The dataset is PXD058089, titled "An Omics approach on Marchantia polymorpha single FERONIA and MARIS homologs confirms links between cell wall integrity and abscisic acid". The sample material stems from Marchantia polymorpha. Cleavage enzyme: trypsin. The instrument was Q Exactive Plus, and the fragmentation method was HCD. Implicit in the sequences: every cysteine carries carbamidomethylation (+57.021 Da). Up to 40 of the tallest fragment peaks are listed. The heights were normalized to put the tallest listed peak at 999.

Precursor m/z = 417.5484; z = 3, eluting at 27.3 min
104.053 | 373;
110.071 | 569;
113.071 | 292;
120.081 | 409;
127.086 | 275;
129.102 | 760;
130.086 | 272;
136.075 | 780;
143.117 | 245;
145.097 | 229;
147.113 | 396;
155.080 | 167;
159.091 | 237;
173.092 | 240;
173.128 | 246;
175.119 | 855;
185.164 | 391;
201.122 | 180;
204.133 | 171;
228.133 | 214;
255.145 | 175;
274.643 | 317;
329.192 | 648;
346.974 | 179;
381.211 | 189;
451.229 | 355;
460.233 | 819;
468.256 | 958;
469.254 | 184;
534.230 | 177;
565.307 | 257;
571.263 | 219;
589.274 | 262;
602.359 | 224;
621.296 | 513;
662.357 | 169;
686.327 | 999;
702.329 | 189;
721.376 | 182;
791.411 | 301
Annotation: 175.12 -> y1 | 329.19 -> y3 | 460.23 -> y4 | 589.27 -> y5 | 686.33 -> y6 | 468.26 -> b5 | 565.31 -> b6 | 662.36 -> b7 | 255.15 -> y2-NH3 | 451.23 -> b5-NH3 | 274.64 -> b6-NH3++ | 127.09 -> GP-CO internal | 155.08 -> GP internal | 104.05 -> Imm-M
First choice: KGPQGPPQ[+0.9840]MGPR
ID confidence: 0.99
PTMs: deamidation on Q8; Share of listed intensity explained: 45%; Backbone bonds with an ion: 6 of 11; Protein: Photosystem I reaction center subunit VI, chloroplastic (AXG93_1838s1400, A0A176WF41); Taxon: Marchantia polymorpha; Residues the ladder does not order: K1-G5, G10-P11